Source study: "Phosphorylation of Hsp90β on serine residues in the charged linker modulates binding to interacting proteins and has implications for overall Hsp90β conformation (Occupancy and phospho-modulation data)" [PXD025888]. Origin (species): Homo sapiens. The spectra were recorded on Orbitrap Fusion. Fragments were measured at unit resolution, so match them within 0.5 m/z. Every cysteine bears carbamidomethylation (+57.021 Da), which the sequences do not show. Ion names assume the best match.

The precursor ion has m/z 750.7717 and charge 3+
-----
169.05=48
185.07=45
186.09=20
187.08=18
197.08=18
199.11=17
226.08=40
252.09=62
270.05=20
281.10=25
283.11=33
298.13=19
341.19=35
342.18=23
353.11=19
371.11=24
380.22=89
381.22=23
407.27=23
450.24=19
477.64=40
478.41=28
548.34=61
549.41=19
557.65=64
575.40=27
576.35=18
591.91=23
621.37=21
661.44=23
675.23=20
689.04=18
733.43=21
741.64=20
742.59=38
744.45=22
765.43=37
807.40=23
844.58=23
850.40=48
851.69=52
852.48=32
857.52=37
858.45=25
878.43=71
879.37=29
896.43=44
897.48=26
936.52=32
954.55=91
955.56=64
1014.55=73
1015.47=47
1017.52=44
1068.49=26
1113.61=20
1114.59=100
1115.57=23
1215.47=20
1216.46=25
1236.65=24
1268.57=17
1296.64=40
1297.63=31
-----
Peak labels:
mz,ion
226.08,y4++
270.05,a2
281.10,b2-NH3
283.11,y2
298.13,b2
380.22,y3
381.22,y3 M+1
548.34,y5
549.41,y5 M+1
591.91,b11++
661.44,y6
765.43,b7
807.40,y16++
857.52,y8
858.45,y8 M+1
878.43,b8
879.37,b8 M+1
936.52,y9-H2O or b18++
954.55,y9
955.56,y9 M+1
1014.55,b9
1015.47,b9 M+1
1068.49,y10
1236.65,y12
1296.64,b12
1297.63,b12 M+1
Interpretation: MR(+10.01)PEIAGLK(+8.01)PANPPVLPAPQK(+8.01)
How sure: very strong, 99%
Runners-up: nothing close
PTMs: a heavy SILAC label on R2, a heavy SILAC label on K9 and a heavy SILAC label on K21; Intensity explained: 46%; Species: Homo sapiens; Residues whose order the peaks leave open: M1-R2, P3-I5, A6-G7, P10-A11, P14-V15, Q20-K21